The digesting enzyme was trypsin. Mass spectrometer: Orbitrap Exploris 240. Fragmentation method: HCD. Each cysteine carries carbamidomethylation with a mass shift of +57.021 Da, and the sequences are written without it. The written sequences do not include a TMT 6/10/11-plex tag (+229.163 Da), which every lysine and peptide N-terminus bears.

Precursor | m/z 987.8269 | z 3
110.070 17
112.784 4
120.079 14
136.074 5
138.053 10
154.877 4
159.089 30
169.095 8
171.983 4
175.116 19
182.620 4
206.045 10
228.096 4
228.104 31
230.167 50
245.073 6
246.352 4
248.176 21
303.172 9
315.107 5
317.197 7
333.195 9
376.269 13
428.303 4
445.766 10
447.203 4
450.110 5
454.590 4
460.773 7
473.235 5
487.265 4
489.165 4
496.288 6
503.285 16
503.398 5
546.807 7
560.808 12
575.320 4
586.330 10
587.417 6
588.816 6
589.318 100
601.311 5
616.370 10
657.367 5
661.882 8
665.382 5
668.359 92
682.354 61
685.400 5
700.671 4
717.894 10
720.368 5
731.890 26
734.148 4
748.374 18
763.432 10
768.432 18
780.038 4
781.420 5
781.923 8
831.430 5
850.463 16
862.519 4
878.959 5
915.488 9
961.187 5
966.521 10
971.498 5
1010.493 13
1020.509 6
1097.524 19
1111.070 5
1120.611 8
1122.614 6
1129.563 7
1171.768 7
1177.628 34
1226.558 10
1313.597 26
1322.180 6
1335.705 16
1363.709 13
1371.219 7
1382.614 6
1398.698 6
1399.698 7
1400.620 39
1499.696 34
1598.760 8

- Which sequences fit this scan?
    KSSETEGWVVSSESCSFLSIGAR (confidence 99%)

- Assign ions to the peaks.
  589.318 b7++, 682.354 b8++, 230.167 whole tag, 1400.620 y13, 1177.628 b7, 1499.696 y14, 159.089 Imm-W, 731.890 b9++, 1313.597 y12, 1097.524 y10, 175.116 y1, 1335.705 a8, 850.463 y8, 503.285 y5, 120.079 Imm-F, 1363.709 b8, 1010.493 y9, 560.808 b6++, 616.370 y6, 445.766 b4++, 1226.558 y11, 763.432 y7, 303.172 y3, 1120.611 b6, 781.923 b10++ M+1, 1598.760 y15, 1382.614 y13-H2O, 587.417 b1, 496.288 b5++, 781.420 b10++

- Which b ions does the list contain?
  b1, b4, b5, b6, b7, b8, b9 and b10.

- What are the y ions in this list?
  y1, y3, y5, y6, y7, y8, y9, y10, y11, y12, y13, y14 and y15.